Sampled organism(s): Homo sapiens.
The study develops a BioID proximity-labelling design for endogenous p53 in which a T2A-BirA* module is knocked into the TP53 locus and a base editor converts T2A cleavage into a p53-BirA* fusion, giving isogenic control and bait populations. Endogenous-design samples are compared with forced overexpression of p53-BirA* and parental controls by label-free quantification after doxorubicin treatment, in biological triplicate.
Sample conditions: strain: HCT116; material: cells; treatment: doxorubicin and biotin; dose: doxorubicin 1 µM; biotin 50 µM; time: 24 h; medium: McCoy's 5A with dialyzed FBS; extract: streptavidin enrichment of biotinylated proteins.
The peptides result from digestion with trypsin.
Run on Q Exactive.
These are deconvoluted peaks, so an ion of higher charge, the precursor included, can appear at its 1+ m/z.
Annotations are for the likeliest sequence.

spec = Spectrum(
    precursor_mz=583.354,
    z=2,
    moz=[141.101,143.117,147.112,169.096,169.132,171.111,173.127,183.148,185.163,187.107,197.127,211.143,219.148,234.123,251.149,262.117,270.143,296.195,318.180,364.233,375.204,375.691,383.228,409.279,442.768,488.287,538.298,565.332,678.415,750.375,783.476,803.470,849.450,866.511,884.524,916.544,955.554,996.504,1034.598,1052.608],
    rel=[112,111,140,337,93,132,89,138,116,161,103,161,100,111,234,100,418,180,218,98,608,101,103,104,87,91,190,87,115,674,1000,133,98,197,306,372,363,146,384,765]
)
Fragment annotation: y1+ (147.112) | y3+ (375.204) | y4+ (488.287) | y7+ (783.476) | y8+ (884.524) | y8++ (442.768) | y9+ (955.554) | y10+ (1052.608) | b2+ (211.143) | b4+ (383.228) | b7+ (678.415) | y8-H2O+ (866.511) | y10-H2O+ (1034.598) | a2+ (183.148) | internal-PA-CO (141.101) | internal-PA (169.096) | internal-PV-CO (169.132) | internal-PV (197.127) | internal-PAT (270.143) | internal-PVV (296.195) | internal-PVVI (409.279) | internal-PATPVV (565.332)
Peptide candidates:
  IPATPVVIPMK, 99%
Modified residues: none; Elemental formula: C55H96N12O13S; Matched intensity: 65%; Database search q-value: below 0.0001; Protein: Mediator of DNA damage checkpoint protein 1 (MDC1, Q14676); Residues: 338-348; Taxon: Homo sapiens; Observed mass: 1164.693 Da; Residues whose order the peaks leave open: P5-V7, P9-M10